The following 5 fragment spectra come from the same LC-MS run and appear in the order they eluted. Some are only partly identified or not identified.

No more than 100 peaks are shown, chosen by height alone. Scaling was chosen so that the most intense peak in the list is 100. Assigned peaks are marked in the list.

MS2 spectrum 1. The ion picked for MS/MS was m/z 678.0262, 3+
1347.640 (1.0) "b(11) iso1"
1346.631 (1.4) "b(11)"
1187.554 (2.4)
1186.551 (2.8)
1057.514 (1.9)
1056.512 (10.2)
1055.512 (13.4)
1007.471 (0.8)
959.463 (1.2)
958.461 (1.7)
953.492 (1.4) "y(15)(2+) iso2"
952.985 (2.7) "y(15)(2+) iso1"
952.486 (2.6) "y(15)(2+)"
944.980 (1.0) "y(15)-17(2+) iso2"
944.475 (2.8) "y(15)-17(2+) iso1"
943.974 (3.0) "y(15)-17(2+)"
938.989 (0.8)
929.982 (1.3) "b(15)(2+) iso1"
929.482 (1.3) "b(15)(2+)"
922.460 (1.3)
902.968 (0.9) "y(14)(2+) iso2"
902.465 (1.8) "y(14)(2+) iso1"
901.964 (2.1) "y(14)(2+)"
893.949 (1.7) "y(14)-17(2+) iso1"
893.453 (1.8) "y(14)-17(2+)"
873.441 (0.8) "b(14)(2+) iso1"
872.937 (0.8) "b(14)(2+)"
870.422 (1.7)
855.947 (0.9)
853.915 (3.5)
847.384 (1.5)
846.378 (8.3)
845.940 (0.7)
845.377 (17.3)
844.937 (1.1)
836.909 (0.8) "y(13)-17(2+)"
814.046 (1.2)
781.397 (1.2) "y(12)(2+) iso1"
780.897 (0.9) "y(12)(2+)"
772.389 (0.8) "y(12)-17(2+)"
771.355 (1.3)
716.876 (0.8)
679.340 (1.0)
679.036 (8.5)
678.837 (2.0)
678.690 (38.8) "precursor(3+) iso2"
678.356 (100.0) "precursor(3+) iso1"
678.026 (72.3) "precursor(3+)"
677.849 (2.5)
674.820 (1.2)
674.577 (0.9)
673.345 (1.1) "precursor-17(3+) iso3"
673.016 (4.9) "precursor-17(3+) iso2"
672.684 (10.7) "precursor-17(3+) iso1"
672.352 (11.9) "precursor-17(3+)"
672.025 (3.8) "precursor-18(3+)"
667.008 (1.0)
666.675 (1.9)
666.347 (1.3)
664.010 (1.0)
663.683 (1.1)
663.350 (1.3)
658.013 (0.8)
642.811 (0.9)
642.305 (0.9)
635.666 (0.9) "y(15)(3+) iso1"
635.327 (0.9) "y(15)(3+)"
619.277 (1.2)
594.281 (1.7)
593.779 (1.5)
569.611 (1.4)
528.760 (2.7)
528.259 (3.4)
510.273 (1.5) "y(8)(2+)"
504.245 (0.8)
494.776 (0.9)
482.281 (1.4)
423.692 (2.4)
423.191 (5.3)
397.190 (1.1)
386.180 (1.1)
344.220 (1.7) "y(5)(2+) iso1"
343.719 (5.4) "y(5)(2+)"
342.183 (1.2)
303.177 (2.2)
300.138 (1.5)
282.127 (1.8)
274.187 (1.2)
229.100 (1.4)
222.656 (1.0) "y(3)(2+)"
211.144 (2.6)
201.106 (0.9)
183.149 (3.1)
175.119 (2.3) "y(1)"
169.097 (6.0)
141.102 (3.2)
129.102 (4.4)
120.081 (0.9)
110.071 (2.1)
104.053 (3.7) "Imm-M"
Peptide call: KTLEERQQMSDLERLR, confident
Elemental formula: C83H146N28O29S
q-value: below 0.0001

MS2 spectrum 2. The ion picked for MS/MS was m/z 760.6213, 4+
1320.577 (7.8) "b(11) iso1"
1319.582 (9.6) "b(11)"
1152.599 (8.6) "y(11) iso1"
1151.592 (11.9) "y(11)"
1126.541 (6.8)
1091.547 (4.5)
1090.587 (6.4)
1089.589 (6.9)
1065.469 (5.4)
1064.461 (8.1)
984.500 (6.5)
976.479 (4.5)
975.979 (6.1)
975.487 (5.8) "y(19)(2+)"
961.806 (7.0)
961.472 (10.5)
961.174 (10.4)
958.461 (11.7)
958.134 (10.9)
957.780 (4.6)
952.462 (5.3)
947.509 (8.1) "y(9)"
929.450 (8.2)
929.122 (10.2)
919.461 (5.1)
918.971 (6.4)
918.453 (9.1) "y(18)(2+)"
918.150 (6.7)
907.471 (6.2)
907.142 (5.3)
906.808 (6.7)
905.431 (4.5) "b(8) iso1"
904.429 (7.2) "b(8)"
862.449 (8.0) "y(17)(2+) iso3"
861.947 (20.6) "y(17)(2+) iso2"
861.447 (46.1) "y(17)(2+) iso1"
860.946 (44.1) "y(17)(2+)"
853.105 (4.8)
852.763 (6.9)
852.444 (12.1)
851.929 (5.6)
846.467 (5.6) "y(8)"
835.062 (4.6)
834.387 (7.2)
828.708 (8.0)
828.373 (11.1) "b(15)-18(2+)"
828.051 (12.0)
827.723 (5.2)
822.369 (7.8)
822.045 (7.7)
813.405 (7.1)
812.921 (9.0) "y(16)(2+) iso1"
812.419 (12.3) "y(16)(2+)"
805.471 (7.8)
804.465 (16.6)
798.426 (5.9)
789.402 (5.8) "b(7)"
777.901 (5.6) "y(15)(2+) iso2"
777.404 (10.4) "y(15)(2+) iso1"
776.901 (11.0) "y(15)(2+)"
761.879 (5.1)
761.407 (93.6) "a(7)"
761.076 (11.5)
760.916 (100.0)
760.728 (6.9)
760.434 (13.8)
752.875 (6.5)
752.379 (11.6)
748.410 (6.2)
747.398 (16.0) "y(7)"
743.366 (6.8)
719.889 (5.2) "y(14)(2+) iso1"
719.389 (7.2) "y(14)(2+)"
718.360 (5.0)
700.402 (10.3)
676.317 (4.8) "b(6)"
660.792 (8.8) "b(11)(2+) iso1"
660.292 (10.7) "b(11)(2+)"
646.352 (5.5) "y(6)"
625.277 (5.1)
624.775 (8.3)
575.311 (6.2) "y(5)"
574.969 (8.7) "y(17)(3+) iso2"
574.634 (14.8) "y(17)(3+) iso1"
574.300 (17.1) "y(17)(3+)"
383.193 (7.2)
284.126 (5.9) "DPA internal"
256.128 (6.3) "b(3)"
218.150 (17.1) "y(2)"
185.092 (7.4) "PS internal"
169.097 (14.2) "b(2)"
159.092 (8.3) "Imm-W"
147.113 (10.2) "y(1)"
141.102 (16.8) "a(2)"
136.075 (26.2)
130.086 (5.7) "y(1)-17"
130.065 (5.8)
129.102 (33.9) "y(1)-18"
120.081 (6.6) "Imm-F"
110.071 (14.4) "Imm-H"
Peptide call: APSPWHIDWNDPADASKGFTVTANKDAK, confident
Elemental formula: C136H199N37O43
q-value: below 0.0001

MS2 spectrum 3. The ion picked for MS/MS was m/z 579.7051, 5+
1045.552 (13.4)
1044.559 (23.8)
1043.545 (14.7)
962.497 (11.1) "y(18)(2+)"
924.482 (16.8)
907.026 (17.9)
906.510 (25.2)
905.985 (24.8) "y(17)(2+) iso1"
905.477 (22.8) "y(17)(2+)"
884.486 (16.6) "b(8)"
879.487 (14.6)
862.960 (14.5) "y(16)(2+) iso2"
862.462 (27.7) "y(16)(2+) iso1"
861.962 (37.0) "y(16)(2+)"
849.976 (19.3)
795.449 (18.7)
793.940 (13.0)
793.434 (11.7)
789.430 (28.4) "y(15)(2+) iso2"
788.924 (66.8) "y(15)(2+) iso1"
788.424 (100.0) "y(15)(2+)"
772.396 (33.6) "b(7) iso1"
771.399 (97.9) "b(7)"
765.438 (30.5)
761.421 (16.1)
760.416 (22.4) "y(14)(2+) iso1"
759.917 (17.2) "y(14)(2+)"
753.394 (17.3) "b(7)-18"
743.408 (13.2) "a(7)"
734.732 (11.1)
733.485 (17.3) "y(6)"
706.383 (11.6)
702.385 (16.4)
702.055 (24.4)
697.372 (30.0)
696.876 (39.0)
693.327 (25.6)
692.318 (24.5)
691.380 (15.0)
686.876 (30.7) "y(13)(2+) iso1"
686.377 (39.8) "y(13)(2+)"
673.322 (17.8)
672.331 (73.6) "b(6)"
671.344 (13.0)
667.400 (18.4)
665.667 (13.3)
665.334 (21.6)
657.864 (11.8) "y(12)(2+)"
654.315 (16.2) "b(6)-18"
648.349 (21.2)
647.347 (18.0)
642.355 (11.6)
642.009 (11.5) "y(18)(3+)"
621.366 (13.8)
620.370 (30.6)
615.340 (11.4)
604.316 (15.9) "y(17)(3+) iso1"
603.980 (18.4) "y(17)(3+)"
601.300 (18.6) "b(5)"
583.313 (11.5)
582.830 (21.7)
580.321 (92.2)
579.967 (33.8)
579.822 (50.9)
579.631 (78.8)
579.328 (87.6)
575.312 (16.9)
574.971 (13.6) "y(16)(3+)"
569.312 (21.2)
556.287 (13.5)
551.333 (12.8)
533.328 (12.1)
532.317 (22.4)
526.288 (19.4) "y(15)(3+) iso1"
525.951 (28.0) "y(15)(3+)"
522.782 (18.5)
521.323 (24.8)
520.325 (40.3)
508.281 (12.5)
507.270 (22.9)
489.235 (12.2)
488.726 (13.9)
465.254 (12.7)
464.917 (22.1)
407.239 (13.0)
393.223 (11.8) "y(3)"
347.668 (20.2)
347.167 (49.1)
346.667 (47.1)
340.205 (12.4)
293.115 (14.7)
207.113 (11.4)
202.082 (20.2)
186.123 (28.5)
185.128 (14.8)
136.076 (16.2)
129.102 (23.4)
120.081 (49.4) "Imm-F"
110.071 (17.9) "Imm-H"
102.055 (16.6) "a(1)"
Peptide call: ETRVDAVLSNSFGFGGHNSSVIVKRFA, confident
Elemental formula: C128H200N38O39
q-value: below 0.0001

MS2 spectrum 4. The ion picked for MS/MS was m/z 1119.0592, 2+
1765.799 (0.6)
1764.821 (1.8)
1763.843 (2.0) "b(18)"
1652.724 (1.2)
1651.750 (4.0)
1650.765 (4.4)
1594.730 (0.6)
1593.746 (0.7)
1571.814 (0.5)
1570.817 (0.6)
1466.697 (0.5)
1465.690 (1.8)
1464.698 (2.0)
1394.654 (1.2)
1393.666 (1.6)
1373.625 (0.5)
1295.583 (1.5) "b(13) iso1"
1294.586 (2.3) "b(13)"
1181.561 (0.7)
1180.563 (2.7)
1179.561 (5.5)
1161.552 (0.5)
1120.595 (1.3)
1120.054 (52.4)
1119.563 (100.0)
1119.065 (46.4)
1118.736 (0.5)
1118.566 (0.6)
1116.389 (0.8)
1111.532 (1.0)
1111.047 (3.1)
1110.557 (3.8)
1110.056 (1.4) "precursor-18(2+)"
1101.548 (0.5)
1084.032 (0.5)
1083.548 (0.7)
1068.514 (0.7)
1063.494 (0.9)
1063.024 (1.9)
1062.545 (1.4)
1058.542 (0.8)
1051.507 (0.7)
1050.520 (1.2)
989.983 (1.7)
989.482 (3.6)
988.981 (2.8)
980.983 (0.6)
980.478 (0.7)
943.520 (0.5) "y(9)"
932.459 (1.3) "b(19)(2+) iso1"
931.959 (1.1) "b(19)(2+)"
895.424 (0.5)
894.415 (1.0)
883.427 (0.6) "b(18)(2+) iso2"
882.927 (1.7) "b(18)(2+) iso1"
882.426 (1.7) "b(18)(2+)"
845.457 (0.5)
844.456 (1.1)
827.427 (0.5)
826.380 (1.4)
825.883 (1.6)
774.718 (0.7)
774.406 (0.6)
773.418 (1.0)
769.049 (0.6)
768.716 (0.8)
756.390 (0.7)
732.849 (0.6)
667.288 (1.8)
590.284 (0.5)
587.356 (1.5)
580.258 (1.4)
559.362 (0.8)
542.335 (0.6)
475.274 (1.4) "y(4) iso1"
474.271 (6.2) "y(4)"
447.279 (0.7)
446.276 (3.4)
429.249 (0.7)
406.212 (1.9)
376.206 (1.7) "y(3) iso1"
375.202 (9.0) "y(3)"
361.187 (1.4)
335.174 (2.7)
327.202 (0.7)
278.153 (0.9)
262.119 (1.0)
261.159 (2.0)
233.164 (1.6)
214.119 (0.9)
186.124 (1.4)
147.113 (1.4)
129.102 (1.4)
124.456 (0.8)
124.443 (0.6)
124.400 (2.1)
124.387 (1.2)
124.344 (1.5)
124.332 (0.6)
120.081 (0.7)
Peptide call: GSGDRYGQNSSGKLVAEGVEAR, tentative or GSGDRYGQNSSGKVLAEGVEAR, doubtful

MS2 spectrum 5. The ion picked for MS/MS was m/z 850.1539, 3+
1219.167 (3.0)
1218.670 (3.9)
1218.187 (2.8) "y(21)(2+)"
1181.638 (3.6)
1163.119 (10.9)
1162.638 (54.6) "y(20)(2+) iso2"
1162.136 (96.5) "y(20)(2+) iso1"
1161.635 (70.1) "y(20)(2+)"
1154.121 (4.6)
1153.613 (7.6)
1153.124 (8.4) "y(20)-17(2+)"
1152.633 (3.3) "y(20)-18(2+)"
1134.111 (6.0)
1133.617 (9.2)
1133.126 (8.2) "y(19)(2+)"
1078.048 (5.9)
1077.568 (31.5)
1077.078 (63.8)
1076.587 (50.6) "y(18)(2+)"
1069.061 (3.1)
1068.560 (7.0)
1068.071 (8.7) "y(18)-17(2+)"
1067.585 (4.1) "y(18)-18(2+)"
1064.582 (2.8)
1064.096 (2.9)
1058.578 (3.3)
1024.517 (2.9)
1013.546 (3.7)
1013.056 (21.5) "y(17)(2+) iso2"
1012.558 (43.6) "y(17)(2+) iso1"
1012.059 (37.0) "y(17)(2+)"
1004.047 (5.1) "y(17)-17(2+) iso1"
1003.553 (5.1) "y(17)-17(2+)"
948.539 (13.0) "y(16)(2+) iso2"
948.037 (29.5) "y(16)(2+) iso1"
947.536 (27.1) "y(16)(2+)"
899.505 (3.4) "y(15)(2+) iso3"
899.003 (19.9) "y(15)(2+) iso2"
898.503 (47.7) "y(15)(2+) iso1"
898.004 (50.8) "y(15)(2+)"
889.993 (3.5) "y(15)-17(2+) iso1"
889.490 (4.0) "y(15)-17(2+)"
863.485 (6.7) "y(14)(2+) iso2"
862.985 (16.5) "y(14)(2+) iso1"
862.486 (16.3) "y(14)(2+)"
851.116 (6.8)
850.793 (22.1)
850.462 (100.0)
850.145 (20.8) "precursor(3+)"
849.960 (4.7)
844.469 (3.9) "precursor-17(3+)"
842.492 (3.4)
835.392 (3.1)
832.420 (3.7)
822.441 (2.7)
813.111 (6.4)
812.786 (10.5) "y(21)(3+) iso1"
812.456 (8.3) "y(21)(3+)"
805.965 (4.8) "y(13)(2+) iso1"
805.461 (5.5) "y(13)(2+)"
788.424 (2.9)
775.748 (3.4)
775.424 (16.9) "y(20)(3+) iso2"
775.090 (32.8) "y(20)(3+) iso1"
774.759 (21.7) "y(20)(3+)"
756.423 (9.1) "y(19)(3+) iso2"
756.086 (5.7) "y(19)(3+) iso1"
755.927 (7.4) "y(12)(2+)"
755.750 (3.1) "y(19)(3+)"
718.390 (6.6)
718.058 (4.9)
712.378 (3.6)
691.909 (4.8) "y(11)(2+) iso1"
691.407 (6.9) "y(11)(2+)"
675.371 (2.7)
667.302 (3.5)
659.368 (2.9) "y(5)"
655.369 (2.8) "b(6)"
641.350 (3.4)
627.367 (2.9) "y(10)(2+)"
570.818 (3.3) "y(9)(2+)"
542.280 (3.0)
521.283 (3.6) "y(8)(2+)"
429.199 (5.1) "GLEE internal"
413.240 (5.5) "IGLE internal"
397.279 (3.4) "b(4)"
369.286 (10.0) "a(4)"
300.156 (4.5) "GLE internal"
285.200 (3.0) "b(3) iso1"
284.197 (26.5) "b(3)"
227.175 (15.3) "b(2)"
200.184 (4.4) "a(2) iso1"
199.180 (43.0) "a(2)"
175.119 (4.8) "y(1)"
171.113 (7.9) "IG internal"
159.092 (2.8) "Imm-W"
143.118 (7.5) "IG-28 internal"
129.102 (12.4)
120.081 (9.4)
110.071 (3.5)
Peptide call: LIGLEEVANVEKLVPREWINAR, fairly confident
Elemental formula: C115H190N32O33
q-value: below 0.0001

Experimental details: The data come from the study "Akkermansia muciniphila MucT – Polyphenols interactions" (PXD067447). This one is from Akkermansia muciniphila ATCC BAA-835. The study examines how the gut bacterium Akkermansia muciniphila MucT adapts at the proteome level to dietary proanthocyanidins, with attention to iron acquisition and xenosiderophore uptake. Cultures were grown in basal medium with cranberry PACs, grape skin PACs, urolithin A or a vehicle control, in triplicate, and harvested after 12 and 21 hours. Sample details: strain: MucT (ATCC BAA-835); material: cells; medium: basal medium; treatment: vehicle control; time: 21 h. The peptides result from digestion with trypsin. The spectra come from Orbitrap Exploris 480, and fragmentation was by HCD.